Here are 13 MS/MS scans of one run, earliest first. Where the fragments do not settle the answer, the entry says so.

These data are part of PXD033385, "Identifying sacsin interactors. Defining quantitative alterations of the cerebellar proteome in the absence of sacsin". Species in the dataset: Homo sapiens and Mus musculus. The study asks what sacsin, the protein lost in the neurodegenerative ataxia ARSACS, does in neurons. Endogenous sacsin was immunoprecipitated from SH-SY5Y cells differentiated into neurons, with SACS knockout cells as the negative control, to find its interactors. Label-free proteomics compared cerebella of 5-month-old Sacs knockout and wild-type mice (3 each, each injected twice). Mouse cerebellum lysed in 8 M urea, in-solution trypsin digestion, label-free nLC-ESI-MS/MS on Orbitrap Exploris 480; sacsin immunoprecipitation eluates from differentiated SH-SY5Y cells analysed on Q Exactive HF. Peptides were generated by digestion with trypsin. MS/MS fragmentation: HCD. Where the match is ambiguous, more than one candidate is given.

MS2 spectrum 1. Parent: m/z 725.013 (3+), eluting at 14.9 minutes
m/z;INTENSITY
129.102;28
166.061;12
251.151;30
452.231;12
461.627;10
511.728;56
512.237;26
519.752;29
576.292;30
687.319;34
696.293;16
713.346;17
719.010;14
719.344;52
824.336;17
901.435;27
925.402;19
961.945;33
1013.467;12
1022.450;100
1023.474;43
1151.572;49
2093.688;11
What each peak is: 251.15 b2; 452.23 y3; 511.73 y8 2+; 512.24 b9 2+; 576.29 b10 2+; 687.32 y17 3+; 696.29 y5; 719.01 precursor-H2O 3+; 719.34 precursor-NH3 3+; 925.40 y7; 961.95 y16 2+; 1022.45 y8; 1023.47 b9; 1151.57 b10
Call: IHVDRGSEEKPTQEN(deam)NYR
Certainty: 80%
Competing matches: IHVDRGSEEKPTQENN(deam)YR 5%; another sequence or form 15%
Localization is not certain.
Organism: Mus musculus

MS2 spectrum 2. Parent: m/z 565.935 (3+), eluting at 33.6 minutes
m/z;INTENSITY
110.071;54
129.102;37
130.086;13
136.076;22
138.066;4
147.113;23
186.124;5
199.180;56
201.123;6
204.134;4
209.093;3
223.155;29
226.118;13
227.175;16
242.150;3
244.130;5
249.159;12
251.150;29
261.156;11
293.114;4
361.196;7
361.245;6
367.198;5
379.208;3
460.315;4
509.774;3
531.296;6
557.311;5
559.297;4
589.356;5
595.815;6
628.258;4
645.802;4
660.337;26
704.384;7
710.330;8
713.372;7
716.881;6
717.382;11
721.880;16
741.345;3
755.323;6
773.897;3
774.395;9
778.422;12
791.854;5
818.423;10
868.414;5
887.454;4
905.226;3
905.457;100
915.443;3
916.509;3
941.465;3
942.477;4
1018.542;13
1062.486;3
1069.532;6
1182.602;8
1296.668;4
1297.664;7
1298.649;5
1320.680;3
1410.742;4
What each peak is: 110.07 Imm-H; 129.10 y1-H2O; 130.09 y1-NH3; 136.08 Imm-Y; 147.11 y1; 186.12 y2-H2O; 204.13 y2; 249.16 a2; 367.20 y3; 379.21 internal-GHLA; 645.80 y12 2+; 710.33 y13 2+; 755.32 y7; 791.85 y14 2+; 868.41 y8; 941.47 b8; 1062.49 y10
Call: LYEVEGHLASDDYGK
Certainty: 98%
Modifications: none; Molecular formula: C75H110N18O27; Intensity explained: 30%; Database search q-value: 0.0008; Peptide ends: one end was not made by the enzyme; Order taken from the database: V4-E5, G6-H7, A9-D12

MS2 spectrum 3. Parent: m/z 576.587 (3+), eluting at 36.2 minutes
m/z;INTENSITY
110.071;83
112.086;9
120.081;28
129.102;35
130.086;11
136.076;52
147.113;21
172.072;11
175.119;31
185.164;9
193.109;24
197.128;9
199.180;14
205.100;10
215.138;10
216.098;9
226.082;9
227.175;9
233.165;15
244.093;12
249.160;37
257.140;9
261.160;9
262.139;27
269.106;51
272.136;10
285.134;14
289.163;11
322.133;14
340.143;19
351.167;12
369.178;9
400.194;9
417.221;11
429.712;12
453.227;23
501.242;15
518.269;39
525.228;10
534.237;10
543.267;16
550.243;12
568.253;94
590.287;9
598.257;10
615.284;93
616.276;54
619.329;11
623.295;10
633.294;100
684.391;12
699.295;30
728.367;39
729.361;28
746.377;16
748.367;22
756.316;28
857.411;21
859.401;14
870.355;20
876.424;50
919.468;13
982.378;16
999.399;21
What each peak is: none made
Call: none found

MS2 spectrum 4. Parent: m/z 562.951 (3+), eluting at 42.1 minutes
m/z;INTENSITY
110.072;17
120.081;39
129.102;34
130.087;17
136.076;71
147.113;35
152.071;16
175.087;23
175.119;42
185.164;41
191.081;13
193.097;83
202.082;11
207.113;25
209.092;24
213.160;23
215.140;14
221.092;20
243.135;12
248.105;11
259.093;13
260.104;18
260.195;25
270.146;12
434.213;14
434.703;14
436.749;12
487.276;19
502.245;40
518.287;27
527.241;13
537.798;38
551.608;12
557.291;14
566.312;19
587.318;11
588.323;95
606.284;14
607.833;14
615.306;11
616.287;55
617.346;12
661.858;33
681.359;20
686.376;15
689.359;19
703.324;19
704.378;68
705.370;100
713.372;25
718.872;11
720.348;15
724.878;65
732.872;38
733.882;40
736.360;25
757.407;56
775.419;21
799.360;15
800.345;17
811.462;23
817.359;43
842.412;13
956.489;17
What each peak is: none made
Call: not identified

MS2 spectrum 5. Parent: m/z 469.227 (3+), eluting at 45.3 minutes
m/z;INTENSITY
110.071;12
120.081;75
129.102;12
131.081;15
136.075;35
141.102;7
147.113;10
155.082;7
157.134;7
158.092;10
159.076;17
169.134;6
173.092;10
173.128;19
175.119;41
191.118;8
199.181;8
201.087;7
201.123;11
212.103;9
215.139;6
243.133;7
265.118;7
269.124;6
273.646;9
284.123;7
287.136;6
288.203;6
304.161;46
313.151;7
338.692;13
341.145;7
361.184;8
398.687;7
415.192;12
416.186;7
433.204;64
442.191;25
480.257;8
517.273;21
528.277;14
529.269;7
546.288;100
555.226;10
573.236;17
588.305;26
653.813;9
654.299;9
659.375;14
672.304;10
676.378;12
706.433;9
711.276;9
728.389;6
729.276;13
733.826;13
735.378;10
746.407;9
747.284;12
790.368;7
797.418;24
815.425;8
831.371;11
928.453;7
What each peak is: 131.08 a2; 155.08 internal-TA-H2O; 158.09 y1-NH3; 159.08 b2; 173.09 internal-TA; 173.13 internal-SI-CO; 175.12 y1; 201.09 internal-AE; 201.12 internal-SI; 215.14 internal-LE-CO; 243.13 internal-LE; 273.65 y4 2+; 287.14 y2-NH3; 304.16 y2; 313.15 b4-H2O; 415.19 y3-H2O; 433.20 y3; 442.19 b5-H2O; 528.28 y4-H2O; 546.29 y4; 573.24 b6-H2O; 659.38 y5; 728.39 y6-H2O; 746.41 y6; 797.42 y7-H2O; 815.43 y7; 928.45 y8-H2O
Call: TGTAEMS(-h2o)SILEER
Certainty: 35%
Competing matches: TGT(-h2o)AEMSSILEER 20%; TGTAEMSS(-h2o)ILEER 20%; TGTAE(-h2o)MSSILEER 15%
Localization is not certain.

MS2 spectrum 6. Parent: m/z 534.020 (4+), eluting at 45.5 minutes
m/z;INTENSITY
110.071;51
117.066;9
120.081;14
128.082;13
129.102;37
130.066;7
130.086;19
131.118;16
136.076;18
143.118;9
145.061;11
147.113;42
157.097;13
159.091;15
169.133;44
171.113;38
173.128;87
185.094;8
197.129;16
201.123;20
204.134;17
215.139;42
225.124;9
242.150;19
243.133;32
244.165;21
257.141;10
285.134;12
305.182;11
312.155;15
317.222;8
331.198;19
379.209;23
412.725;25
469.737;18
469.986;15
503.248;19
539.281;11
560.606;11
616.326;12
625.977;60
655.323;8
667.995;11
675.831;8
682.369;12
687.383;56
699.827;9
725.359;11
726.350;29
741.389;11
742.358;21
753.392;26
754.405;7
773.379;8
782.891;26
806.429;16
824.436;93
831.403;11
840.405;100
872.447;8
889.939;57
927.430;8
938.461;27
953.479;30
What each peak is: 110.07 Imm-H; 117.07 internal-GS-CO; 129.10 y1-H2O; 130.09 y1-NH3; 136.08 Imm-Y; 143.12 a2; 145.06 internal-GS; 147.11 y1; 157.10 y3-H2O 2+; 169.13 internal-PV-CO; 171.11 b2; 185.09 internal-SP; 197.13 internal-PV; 215.14 internal-LT; 244.17 y2; 312.16 internal-PVD; 331.20 y3; 469.74 y16 4+; 469.99 y16 4+ M+1; 503.25 y5; 560.61 y14 3+; 616.33 y6; 625.98 y16 3+; 675.83 y11 2+; 682.37 b7; 726.35 y12 2+; 753.39 y7; 782.89 y13 2+; 831.40 y14-H2O 2+; 840.41 y14 2+; 889.94 y15 2+; 938.46 y16 2+
Call: IGSPVDLTYRYDHLGDSPK
Certainty: 99%
Modifications: none; Molecular formula: C95H145N25O31; Intensity explained: 57%; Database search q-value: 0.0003; Organism: Mus musculus; Peptide ends: one end was not made by the enzyme; Order taken from the database: I1-G2, Y9-D12, G15-D16

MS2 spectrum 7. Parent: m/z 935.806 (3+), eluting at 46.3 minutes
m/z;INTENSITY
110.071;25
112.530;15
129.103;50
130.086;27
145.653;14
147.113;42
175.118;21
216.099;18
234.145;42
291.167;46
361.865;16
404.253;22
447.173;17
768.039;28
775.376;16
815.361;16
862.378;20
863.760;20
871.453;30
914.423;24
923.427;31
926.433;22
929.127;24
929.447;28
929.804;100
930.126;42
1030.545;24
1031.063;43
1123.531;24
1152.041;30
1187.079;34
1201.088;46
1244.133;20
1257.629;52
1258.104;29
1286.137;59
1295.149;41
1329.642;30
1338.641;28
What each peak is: 110.07 Imm-H; 129.10 y1-H2O; 130.09 y1-NH3; 147.11 y1; 216.10 b2; 234.15 y2; 291.17 y3; 404.25 y4; 862.38 b15-NH3 2+; 926.43 b16-H2O 2+; 929.80 precursor-NH3 3+; 1030.55 y18 2+; 1201.09 b21 2+; 1257.63 b22 2+; 1286.14 b23 2+; 1295.15 y23 2+; 1329.64 b24 2+
Call: SQGEEVDFARAERQHELYVGVLGSK with an M+1 precursor
Certainty: 85%
Competing matches: another sequence or form 15%
Modifications: none; Molecular formula: C121H190N36O41; Intensity explained: 55%; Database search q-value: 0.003; Organism: Mus musculus; Order taken from the database: S1-Q2, G3-D7, F8-V21

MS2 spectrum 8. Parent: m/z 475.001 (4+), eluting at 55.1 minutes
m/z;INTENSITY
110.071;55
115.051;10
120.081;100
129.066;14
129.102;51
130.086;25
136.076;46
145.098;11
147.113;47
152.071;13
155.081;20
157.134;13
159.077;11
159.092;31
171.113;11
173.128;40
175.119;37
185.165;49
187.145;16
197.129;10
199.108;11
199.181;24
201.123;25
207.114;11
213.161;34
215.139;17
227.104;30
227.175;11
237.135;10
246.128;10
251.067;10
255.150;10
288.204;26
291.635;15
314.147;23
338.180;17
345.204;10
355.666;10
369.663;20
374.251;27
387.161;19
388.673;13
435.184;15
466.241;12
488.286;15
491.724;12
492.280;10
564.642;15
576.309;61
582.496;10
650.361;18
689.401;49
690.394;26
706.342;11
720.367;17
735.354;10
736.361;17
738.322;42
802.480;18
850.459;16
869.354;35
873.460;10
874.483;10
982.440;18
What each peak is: 129.10 y1-H2O; 130.09 y1-NH3; 147.11 y1; 345.20 y6 2+; 369.66 b7 2+; 374.25 y3; 387.16 b3; 435.18 b8 2+; 491.72 b9 2+; 576.31 y5; 689.40 y6; 738.32 b7; 802.48 y7; 869.35 b8; 982.44 b9
Call: RDDPS(-h2o)GQMLLLLSDARK
Certainty: 80%
Competing matches: another sequence or form 20%

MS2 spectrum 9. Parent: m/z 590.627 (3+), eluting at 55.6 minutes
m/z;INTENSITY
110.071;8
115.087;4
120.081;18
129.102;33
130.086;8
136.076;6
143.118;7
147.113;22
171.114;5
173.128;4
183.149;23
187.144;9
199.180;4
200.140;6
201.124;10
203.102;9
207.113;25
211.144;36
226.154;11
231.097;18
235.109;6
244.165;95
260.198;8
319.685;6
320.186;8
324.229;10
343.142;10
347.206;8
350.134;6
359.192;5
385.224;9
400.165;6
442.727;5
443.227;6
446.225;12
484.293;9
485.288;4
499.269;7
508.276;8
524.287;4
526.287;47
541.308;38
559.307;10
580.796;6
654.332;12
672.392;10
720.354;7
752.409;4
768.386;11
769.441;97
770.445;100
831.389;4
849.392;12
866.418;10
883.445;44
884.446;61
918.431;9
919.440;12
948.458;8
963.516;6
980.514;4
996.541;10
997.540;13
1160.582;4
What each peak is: 120.08 Imm-F; 129.10 y1-H2O; 130.09 y1-NH3; 147.11 y1; 207.11 a2; 235.11 b2; 260.20 y2; 350.13 b3; 580.80 y10 2+; 654.33 y11 2+; 768.39 y13 2+; 1160.58 y10
Call: SFDIFSDEEVRQGLK
Certainty: 80%
Competing matches: another sequence or form 20%

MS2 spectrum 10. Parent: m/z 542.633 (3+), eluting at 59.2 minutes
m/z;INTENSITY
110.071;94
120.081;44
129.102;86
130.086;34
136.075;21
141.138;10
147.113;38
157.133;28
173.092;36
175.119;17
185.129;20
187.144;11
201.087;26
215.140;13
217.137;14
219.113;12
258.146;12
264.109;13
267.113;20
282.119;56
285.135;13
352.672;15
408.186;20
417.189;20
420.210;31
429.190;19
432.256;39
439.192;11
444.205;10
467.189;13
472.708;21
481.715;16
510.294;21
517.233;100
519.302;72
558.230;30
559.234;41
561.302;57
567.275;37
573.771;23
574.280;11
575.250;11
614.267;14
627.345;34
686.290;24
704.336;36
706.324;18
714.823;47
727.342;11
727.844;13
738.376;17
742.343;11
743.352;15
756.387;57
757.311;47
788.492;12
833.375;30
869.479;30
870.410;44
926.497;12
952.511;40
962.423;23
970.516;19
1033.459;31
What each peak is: none made
Call: no reliable match

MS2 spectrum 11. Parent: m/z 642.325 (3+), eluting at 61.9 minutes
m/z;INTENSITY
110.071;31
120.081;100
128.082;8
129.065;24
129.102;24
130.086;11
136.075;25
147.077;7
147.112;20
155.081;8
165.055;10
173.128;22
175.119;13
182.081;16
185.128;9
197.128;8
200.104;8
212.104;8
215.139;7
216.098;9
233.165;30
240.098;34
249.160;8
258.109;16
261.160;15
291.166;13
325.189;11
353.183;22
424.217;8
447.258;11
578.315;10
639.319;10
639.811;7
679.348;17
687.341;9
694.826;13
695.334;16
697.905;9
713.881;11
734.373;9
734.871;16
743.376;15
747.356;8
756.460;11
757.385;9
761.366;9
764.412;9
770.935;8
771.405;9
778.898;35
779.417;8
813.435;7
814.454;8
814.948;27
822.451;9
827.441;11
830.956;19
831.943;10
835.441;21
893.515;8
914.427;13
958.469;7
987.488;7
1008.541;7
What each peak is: 110.07 Imm-H; 120.08 Imm-F; 129.10 y1-H2O; 130.09 y1-NH3; 147.11 y1; 212.10 a2; 240.10 b2; 291.17 y3; 325.19 a3; 353.18 b3; 424.22 b4; 447.26 y5; 578.32 y11 2+; 687.34 y13 2+; 756.46 y8; 893.52 y9; 1008.54 y10
Call: (pyro)-EQLAQAM(ox)FDHIPVGVGSK
Certainty: 50%
Competing matches: another sequence or form 50%

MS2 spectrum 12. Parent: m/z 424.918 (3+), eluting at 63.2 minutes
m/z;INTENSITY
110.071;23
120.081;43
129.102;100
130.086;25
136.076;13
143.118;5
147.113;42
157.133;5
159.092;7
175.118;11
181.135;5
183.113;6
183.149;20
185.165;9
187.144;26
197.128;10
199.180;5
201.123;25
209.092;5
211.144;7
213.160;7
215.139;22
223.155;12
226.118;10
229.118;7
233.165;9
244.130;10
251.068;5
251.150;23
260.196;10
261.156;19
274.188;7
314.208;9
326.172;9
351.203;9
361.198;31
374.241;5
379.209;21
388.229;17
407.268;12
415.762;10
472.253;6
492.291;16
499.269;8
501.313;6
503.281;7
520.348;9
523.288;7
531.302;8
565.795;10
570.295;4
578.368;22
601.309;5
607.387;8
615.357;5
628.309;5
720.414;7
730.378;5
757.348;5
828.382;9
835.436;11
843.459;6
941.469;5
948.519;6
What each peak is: 120.08 Imm-F; 129.10 y1-H2O; 130.09 y1-NH3; 147.11 y1; 211.14 b2-NH3; 260.20 y2; 361.20 y6-NH3 2+; 374.24 internal-LFL; 407.27 y3; 520.35 y4; 523.29 y9 2+; 720.41 y6-H2O; 835.44 y7; 948.52 y8
Call: KVPLD(-h2o)MSLFLK
Certainty: 50%
Competing matches: KVPLDMS(-h2o)LFLK 35%; another sequence or form 15%
Localization is not certain.

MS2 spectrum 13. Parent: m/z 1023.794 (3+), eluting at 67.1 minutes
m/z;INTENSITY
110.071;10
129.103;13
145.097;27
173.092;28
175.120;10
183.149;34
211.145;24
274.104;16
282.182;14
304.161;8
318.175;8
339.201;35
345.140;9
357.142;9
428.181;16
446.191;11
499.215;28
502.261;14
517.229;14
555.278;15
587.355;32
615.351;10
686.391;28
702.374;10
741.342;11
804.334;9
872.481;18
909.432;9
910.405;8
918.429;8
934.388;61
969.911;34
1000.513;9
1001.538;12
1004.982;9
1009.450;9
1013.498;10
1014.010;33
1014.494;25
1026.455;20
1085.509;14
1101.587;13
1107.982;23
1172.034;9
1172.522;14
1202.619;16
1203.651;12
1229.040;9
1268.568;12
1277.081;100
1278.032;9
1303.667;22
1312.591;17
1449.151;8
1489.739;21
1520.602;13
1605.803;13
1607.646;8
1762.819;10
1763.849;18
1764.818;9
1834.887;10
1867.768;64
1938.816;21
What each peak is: 129.10 y1-H2O; 145.10 a2; 173.09 b2; 183.15 internal-PL-CO; 211.15 internal-PL; 274.10 internal-ASD; 282.18 internal-APL; 318.18 y3; 339.20 internal-PLQ; 345.14 internal-ASDA; 357.14 b4-H2O; 428.18 b5-H2O; 446.19 b5; 499.22 b6-H2O; 517.23 b6; 615.35 internal-PLQYL; 686.39 internal-PLQYLA; 804.33 y14 2+; 934.39 y16 2+; 969.91 y17 2+; 1026.46 y18 2+; 1085.51 y9; 1107.98 y19 2+; 1172.03 y20 2+; 1202.62 b12; 1268.57 y22-NH3 2+; 1277.08 y22 2+; 1312.59 y23 2+; 1449.15 y26 2+; 1520.60 y13; 1607.65 y14; 1867.77 y16; 1938.82 y17
Call: TASDAAPLQYLAPYSGC(cam)SMGEYFRDNGK
Certainty: 90%
Modifications: carbamidomethylation on C17; Molecular formula: C133H197N35O45S2; Intensity explained: 64%; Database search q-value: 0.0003; Peptide ends: one end was not made by the enzyme; Order taken from the database: T1-A2, S3-A5, P7-L8, P13-Y14, G16-M19, G20-D25, N26-K28